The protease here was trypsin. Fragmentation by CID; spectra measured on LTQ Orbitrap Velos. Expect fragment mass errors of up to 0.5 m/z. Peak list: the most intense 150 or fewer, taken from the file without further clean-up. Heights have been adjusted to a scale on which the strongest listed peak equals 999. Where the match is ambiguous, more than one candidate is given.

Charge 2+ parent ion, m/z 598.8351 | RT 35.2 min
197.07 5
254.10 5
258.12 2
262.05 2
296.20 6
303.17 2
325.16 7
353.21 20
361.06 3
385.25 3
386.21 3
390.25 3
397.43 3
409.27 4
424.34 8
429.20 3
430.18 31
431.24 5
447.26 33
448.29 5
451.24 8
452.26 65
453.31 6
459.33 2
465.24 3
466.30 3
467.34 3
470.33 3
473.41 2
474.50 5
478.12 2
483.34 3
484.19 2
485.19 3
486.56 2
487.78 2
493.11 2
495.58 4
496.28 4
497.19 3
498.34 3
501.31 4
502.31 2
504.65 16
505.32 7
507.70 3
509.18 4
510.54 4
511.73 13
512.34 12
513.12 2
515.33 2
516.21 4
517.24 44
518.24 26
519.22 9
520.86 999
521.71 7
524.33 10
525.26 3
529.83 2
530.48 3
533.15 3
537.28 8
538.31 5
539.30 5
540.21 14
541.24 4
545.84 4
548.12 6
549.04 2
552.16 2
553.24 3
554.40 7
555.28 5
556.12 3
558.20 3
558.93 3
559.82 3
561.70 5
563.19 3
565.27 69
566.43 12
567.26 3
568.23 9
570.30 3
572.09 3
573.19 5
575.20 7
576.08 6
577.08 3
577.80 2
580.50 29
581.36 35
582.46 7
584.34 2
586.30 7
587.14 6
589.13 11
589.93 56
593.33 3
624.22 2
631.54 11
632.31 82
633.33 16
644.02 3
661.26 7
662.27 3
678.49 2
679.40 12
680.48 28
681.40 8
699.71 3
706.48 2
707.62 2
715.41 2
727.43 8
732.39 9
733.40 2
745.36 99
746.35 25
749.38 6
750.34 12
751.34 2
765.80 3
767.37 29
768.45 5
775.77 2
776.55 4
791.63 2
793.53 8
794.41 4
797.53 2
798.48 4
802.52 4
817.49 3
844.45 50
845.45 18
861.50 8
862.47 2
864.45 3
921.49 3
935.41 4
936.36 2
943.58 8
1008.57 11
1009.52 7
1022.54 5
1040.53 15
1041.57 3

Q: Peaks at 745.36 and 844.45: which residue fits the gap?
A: They sit 99.09 apart, and that matches valine (V) (residue mass 99.07).

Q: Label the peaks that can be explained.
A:
* 430.18 = y4
* 517.24 = y5
* 632.31 = y6
* 745.36 = y7
* 844.45 = y8
* 520.86 = y10++
* 353.21 = b4
* 452.26 = b5
* 565.27 = b6
* 680.48 = b7
* 767.37 = b8
* 589.93 = prec-H2O++
* 431.24 = y4 M+1
* 453.31 = b5 M+1
* 566.43 = b6 M+1
* 633.33 = y6 M+1
* 681.40 = b7 M+1
* 746.35 = y7 M+1
* 768.45 = b8 M+1
* 845.45 = y8 M+1

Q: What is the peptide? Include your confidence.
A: GVPVVIDSPASR
Assignment confidence: 99%

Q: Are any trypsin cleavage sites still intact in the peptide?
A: No missed sites.

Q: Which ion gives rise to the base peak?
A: You are looking at y10++ at m/z 520.86, which corresponds to the last 10 residues (PVVIDSPASR), charge 2+.

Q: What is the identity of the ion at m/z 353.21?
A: m/z 353.21 corresponds to b4, i.e. the first 4 residues (GVPV), charge 1+.